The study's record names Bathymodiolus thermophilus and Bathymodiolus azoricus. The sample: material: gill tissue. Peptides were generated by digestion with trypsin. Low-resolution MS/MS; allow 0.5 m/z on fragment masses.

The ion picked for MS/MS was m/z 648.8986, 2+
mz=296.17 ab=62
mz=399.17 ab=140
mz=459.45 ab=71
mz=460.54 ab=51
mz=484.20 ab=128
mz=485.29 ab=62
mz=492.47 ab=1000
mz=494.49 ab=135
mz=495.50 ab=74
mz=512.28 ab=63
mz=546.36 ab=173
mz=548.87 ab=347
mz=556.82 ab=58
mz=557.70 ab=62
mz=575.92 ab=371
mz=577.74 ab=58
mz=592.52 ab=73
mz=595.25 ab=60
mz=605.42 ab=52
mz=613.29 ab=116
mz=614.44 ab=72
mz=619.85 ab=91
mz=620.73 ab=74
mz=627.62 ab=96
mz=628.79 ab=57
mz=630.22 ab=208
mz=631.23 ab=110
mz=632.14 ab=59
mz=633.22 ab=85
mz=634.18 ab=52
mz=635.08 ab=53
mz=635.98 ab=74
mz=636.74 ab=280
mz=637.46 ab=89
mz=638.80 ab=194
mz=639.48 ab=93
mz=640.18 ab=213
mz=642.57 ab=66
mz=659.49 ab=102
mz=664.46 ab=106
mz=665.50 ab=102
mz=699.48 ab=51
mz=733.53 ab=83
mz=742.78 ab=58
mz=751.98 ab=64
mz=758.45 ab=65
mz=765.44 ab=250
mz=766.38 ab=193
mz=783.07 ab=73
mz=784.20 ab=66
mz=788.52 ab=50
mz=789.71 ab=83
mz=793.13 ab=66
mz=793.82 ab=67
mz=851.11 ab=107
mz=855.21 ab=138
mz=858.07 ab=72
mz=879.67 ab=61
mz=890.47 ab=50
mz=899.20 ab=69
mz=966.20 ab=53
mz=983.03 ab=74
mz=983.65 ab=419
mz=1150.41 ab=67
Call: LSLPQVISAIQK - 0.99
Modifications: none
Monoisotopic mass: 1295.7813 Da
Precursor error: +1.0 ppm
Observed mass: 1295.783 Da
Order not shown by the fragments: P4-Q5, A9-K12
Fragment matches:
ion	m/z
y9++	492.47
y9	983.65
y10++	548.87
prec-H2O++	640.18
y5	546.36
y6	659.49
b7-H2O	733.53
y11++	592.52
y4	459.45
y6-NH3	642.57
y7	758.45
b3-H2O	296.17